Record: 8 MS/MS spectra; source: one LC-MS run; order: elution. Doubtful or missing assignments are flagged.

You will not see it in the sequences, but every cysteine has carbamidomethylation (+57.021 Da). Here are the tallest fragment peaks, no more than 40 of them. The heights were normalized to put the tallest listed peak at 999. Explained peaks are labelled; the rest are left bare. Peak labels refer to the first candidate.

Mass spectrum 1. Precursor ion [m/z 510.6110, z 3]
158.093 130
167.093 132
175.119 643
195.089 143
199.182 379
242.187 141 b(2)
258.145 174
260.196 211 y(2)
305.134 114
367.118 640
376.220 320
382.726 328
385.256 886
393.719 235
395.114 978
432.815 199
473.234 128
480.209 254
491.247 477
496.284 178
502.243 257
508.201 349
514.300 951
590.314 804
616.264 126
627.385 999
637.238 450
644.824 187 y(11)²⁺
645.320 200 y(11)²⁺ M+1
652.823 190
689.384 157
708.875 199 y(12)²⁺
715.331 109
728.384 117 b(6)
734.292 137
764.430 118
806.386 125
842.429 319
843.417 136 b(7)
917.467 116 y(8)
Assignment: LKNEKDDVNDVIK
Match confidence: 90%
Close rivals: -
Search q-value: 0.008

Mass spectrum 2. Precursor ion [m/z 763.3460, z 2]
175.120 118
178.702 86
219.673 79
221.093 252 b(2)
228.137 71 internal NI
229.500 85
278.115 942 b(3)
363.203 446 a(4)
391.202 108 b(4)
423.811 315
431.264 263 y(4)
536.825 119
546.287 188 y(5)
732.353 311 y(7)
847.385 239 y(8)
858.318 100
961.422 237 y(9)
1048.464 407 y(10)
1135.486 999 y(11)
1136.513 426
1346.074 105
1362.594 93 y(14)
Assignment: YGGISSNDGEDGNIK
Match confidence: 99%
Close rivals: -
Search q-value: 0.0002

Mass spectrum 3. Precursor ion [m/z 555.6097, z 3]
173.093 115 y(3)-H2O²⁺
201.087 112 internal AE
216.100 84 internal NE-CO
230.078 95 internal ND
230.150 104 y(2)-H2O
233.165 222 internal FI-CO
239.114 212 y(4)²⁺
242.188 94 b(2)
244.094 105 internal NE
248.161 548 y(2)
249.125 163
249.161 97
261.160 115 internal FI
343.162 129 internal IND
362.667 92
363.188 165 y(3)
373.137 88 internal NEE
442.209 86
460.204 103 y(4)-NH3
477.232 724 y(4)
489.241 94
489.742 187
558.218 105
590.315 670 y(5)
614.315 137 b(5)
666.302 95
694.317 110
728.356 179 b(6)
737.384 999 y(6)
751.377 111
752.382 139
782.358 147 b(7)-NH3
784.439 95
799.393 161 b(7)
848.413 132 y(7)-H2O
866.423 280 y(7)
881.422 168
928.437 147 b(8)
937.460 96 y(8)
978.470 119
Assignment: LKNEENAEFINDTK
Match confidence: 99%
Close rivals: -
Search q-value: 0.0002

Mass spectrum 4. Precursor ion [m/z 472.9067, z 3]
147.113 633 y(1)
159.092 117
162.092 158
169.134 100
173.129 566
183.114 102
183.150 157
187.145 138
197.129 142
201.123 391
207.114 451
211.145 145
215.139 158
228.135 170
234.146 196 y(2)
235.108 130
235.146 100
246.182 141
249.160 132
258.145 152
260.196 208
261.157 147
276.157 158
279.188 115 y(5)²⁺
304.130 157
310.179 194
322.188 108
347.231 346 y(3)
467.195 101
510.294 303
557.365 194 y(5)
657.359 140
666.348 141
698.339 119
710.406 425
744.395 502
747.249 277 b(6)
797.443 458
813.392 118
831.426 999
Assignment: SEYHDDIPIISK
Match confidence: 90%
Close rivals: -
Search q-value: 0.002

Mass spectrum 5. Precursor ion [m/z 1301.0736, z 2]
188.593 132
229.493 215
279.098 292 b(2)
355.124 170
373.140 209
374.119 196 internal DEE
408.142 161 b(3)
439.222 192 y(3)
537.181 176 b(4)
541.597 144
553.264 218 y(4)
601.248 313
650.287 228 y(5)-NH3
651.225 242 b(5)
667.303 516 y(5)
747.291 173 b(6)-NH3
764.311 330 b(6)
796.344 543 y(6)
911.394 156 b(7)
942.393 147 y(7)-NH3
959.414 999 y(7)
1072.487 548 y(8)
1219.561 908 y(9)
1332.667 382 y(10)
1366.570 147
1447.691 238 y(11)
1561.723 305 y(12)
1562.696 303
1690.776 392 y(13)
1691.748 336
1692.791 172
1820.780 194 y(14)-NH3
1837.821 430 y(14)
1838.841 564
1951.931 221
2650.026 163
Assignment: YDEENLFENDIFLYENNYEK
Match confidence: 99%
Close rivals: -
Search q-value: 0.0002

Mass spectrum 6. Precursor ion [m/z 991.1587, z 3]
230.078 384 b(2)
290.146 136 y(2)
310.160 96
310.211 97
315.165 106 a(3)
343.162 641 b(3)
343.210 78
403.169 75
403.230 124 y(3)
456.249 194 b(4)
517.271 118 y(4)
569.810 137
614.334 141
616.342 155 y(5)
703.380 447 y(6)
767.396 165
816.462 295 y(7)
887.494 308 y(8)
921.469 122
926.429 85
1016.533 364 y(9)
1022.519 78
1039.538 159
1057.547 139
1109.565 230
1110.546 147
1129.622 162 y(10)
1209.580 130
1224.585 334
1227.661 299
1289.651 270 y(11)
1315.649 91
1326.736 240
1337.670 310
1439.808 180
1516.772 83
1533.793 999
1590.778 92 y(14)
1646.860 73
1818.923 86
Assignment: NDIIVFDEAHNIDSVCLEALSVNIDR
Match confidence: 99%
Close rivals: -
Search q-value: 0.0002

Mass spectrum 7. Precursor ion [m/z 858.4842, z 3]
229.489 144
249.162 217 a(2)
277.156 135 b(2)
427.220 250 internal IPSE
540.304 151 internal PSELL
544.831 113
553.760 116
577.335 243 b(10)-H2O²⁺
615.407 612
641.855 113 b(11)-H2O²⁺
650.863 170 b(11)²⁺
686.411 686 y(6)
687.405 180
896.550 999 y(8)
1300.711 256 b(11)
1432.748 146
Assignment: YIVKPLNLTEEMFVPIPSELLK
Match confidence: 60%
Close rivals: something unlisted (40%)

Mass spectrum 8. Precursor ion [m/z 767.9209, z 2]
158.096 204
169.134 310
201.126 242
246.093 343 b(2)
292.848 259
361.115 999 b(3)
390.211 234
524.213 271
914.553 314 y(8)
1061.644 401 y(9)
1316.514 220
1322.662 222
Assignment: MNDLFNTIVNIIK
Match confidence: 90%
Close rivals: -
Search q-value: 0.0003

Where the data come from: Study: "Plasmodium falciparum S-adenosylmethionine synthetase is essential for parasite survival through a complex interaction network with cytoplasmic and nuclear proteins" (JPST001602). Conditions of this sample: organism: Plasmodium falciparum; strain: NF54; extract: streptavidin pull-down of biotinylated proteins; method: nanoLC-MS/MS Orbitrap Exploris 480 DDA positive mode. Protease: trypsin. The fragments were produced by HCD.